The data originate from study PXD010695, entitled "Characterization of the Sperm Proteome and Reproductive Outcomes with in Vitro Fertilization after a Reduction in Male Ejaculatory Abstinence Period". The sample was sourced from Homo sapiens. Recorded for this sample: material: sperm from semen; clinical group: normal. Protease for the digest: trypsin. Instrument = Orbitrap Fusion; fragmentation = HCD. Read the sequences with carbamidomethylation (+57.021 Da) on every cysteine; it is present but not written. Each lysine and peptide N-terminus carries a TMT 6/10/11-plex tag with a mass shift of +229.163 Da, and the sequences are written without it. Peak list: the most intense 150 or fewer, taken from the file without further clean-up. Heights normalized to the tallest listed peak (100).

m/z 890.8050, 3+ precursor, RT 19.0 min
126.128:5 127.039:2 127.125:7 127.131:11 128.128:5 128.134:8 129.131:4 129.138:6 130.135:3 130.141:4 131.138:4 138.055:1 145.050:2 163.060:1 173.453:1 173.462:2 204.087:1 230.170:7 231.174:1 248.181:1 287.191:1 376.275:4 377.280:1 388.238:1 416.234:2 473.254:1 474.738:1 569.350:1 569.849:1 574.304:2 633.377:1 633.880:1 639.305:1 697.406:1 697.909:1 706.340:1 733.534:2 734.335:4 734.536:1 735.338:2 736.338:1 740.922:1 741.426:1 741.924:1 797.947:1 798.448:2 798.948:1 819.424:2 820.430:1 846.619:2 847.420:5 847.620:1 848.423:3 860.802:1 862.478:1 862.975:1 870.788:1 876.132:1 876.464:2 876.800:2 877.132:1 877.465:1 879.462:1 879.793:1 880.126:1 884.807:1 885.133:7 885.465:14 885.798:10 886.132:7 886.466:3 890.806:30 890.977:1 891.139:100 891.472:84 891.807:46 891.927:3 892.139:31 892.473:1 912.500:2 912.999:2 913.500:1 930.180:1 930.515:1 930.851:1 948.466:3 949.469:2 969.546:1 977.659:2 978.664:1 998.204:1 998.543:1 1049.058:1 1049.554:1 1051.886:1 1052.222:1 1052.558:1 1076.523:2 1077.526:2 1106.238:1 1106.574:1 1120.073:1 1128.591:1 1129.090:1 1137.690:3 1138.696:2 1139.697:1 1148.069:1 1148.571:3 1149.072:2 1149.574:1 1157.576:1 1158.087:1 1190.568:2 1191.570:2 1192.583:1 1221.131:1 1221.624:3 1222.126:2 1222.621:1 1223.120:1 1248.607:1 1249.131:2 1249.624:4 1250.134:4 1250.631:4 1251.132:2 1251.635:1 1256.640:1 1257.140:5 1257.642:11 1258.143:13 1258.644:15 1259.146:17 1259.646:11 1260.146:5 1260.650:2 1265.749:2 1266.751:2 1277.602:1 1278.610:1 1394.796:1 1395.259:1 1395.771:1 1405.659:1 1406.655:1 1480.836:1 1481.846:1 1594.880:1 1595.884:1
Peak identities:
890.806: p+++
885.465: p-NH3+++ iso1
127.131: reporter
885.798: p-NH3+++ iso2
128.134: reporter
230.170: tag ion
127.125: reporter
885.133: p-NH3+++
886.132: p-NH3+++ iso3
129.138: reporter
126.128: reporter
128.128: reporter
847.420: b6+
131.138: reporter
129.131: reporter
130.141: reporter
376.275: y1+
734.335: b5+
1137.690: y5+
948.466: b7+
130.135: reporter
848.423: b6+ iso1
846.619: y3+
416.234: b2+
1076.523: b8+
733.534: y2+
912.999: y11++ iso1
1138.696: y5+ iso1
1077.526: b8+ iso1
977.659: y4+
949.469: b7+ iso1
735.338: b5+ iso1
798.448: y9++ iso1
574.304: b4+
1265.749: y6+
1266.751: y6+ iso1
1190.568: b9+
819.424: a6+
912.500: y11++
1191.570: b9+ iso1
741.426: y8++ iso1
740.922: y8++
1049.554: y13++ iso1
797.947: y9++
697.406: y7++
633.377: y6++
913.500: y11++ iso2
734.536: y2+ iso1
1405.659: b11+
847.620: y3+ iso1
569.350: y5++
633.880: y6++ iso1
741.924: y8++ iso2
978.664: y4+ iso1
1277.602: b10+
569.849: y5++ iso1
706.340: a5+
884.807: p-H2O+++
1148.069: b16++
697.909: y7++ iso1
287.191: b1+
1278.610: b10+ iso1
1192.583: b9+ iso2
377.280: y1+ iso1
1480.836: y8+
1481.846: y8+ iso1
1406.655: b11+ iso1
388.238: a2+
1139.697: y5+ iso2
1595.884: y9+ iso1
798.948: y9++ iso2
1594.880: y9+
1049.058: y13++
473.254: b3+
820.430: a6+ iso1
736.338: b5+ iso2
231.174: tag ion iso1
Sequence: GEGTCITQNSQQCMLKK
How sure: 99%
Next best: none found
Molecular formula: C102[13C]12H195N28[15N]3O35S3 | Matched intensity: 34% | Bonds covered: 16 of 16 | Protein: Acrosomal protein SP-10 (ACRV1, P26436) | Position in protein: 205-221 | Order taken from the database: none